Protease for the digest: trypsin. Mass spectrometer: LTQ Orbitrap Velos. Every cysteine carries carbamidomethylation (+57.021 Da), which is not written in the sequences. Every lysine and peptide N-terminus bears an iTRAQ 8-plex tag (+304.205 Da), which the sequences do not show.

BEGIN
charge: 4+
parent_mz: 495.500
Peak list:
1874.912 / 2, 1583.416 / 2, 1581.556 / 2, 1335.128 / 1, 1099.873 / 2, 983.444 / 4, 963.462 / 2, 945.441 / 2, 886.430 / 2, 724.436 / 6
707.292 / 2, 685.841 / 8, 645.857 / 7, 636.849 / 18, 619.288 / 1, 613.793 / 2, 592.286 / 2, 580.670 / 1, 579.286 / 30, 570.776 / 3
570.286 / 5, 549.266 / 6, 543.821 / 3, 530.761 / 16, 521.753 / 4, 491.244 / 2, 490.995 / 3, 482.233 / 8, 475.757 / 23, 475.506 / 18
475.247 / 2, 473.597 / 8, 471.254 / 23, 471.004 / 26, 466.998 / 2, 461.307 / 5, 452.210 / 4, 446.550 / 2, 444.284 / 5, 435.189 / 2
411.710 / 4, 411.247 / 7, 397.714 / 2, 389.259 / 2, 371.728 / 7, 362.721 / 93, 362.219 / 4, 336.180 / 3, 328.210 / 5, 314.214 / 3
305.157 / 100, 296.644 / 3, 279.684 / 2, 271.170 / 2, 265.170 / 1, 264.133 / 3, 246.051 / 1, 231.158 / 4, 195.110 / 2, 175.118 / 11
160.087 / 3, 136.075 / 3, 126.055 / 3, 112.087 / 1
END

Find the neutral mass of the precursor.
By the relation M = (m/z − 1.00728) × 4, M is 1977.971 Da.

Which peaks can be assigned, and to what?
y1 175.12, y4(2+) 305.16, y8 963.46, y8(2+) 482.23, y9(2+) 530.76, y10(2+) 579.29, b1 461.31, b1(2+) 231.16, b2(2+) 279.68, b3(2+) 328.21, b4(2+) 411.71, b10(2+) 685.84, y4-NH3 592.29, y4-NH3(2+) 296.64, y8-H2O 945.44, y9-H2O(2+) 521.75, y10-H2O(2+) 570.29, y10-NH3(2+) 570.78, y11-H3PO4(2+) 613.79, b2-NH3(2+) 271.17, b4-H3PO4 724.44, b4-H3PO4(2+) 362.72, b5-H3PO4(2+) 411.25, b8-H3PO4(2+) 543.82, b10-H3PO4(2+) 636.85, precursor-H3PO4(4+) 471.00, precursor-H2O(4+) 491.00, precursor-NH3(4+) 491.24, int. PP 195.11, int. PPAAD 452.21, int. PPPAAD 549.27, R-NH3 immonium 112.09, Y immonium 136.08, precursor-H3PO4(4+) iso1 471.25

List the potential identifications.
RPPS(+79.97)PPPAADYRDR (confidence 99%)

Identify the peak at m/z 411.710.
The ion b4(2+) gives the peak at m/z 411.710; it corresponds to the first 4 residues (RPPS), charge 2+.